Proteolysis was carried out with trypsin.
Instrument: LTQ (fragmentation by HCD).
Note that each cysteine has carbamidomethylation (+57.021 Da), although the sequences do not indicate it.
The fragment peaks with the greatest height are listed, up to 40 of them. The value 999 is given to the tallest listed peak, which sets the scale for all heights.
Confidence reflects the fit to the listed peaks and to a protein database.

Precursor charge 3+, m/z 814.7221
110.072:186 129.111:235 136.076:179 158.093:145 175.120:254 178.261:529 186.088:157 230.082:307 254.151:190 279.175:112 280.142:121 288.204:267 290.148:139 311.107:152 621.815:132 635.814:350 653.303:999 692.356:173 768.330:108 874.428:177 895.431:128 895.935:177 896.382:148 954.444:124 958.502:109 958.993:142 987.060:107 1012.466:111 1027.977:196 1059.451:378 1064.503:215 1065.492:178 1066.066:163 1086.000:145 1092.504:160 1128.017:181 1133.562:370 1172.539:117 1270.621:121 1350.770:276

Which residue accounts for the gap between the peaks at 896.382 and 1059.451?
The separation is 163.069, consistent with tyrosine (Y) at residue mass 163.063.

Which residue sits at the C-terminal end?
The residue is arginine (R).

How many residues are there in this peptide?
20 residues long.

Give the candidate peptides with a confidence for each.
ASLFNTDRIDHLYQDPHEDR - 99%

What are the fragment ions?
110.072 immonium H | 136.076 immonium Y | 158.093 y1-NH3 | 175.120 y1 | 254.151 b3-H2O | 290.148 y2 | 635.814 b11^2+ | 653.303 y5 | 692.356 b12^2+ | 768.330 y6 | 895.431 b15^2+ | 895.935 b15^2+ iso1 | 896.382 y7 | 1059.451 y8 | 1086.000 y17^2+ | 1133.562 b10 | 1172.539 y9 | 1270.621 b11

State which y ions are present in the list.
y1, y2, y5, y6, y7, y8, y9 and y17.

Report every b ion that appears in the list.
b10, b11, b12 and b15.

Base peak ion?
What appears at m/z 653.303 is y5, namely the last 5 residues (PHEDR), charge 1+.

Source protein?
GDP-mannose 4,6-dehydratase (noeL1, Q2KC60), residues 35 to 54.